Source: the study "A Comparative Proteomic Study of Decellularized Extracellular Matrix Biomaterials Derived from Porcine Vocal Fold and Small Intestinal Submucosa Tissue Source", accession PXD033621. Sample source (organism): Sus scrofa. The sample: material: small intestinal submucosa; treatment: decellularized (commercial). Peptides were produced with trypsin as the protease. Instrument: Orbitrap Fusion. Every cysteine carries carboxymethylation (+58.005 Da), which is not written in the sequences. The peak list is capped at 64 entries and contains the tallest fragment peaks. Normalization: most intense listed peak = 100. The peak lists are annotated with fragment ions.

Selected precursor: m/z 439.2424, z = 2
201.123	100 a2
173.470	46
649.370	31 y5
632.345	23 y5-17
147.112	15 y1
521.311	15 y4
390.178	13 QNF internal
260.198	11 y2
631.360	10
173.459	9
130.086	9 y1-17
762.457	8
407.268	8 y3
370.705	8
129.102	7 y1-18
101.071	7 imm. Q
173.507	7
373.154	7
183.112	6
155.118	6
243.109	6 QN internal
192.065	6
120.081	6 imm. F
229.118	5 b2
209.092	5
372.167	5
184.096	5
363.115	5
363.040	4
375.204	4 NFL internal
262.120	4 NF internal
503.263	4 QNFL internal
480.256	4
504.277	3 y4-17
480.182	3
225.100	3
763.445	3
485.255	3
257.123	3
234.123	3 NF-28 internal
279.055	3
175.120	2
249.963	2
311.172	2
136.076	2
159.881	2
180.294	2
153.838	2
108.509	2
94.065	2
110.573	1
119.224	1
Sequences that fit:
  EVQNFLK, 95%
Precursor error: -0.3 ppm | Intensity explained: 61% | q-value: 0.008 | Neutral mass: 876.470 Da | Order not fixed by the main ion series: E1-V2